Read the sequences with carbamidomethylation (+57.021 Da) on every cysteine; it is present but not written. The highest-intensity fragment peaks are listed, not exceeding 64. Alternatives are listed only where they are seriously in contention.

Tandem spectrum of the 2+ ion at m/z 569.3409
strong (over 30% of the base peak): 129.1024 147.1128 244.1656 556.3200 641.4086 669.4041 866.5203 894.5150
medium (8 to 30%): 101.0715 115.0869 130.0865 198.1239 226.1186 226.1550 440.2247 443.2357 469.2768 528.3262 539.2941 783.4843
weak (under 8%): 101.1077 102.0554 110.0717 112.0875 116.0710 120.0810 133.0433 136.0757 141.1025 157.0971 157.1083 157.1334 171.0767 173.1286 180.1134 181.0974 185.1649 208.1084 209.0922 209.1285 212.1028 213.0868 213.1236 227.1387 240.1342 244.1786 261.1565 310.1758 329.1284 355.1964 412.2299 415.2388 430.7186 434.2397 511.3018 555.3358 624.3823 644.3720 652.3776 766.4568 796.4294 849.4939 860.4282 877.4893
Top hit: RQSAILPQPK 99%
Mods: none; Chemical formula: C50H88N16O14; Monoisotopic mass: 1136.6666 Da; Cleavages seen: 6 of 9; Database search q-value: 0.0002
Ions assigned: 244.1656 is y2+ | 669.4041 is b6+ | 866.5203 is a8+ | 129.1024 is y1-H2O+ | 894.5150 is b8+ | 641.4086 is a6+ | 556.3200 is b5+ | 147.1128 is y1+ | 226.1550 is y2-H2O+ | 226.1186 is int PQ | 130.0865 is y1-NH3+ | 528.3262 is a5+ | 101.0715 is imm Q | 539.2941 is b5-NH3+ | 443.2357 is b4+ | 198.1239 is int PQ-CO | 469.2768 is y4+ | 766.4568 is b7+ | 355.1964 is y3-NH3+ | 652.3776 is b6-NH3+ | 101.1077 is imm K | 877.4893 is b8-NH3+ | 112.0875 is imm R-NH3 | 227.1387 is y2-NH3+ | 415.2388 is a4+

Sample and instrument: Species: Mus musculus. Recorded for this sample: fraction: SAX fraction pH 11. The proteins were cleaved with trypsin. Dissociation method: HCD.